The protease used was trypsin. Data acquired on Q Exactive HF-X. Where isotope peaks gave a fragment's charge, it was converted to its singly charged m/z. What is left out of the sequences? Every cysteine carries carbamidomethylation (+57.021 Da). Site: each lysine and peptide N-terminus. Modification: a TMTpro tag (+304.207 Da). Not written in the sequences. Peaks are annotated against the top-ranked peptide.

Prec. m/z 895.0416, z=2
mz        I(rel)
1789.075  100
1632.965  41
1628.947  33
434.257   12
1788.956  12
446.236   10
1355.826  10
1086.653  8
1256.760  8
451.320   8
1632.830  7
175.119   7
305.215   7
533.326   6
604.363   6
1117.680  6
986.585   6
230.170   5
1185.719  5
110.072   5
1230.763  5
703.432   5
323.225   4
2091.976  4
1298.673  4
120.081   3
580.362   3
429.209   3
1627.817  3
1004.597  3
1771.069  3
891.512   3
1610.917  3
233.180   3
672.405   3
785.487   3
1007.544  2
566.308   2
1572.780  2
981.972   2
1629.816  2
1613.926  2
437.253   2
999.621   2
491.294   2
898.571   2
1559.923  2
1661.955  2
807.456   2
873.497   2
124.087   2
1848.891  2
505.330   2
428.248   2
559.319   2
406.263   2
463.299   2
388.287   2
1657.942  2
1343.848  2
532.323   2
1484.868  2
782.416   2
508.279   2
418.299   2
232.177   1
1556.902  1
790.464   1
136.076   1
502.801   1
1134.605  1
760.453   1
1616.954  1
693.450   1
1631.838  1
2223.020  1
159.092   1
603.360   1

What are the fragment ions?
m/z 175.119: y1
m/z 446.236: y4
m/z 559.319: y5
m/z 672.405: y6
m/z 785.487: y7
m/z 898.571: y8
m/z 999.621: y9
m/z 1086.653: y10
m/z 1185.719: y11
m/z 1256.760: y12
m/z 1355.826: y13
m/z 434.257: b1
m/z 533.326: b2
m/z 604.363: b3
m/z 703.432: b4
m/z 790.464: b5
m/z 891.512: b6
m/z 1004.597: b7
m/z 1117.680: b8
m/z 1230.763: b9
m/z 1343.848: b10
m/z 429.209: y4-NH3
m/z 873.497: b6-H2O
m/z 986.585: b7-H2O
m/z 406.263: a1
m/z 505.330: a2
m/z 1789.075: precursor
m/z 305.215: whole tag

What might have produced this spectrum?
- EVAVSTLLLIPSSR: 0.99

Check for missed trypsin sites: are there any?
It has none.

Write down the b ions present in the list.
b1, b2, b3, b4, b5, b6, b7, b8, b9 and b10.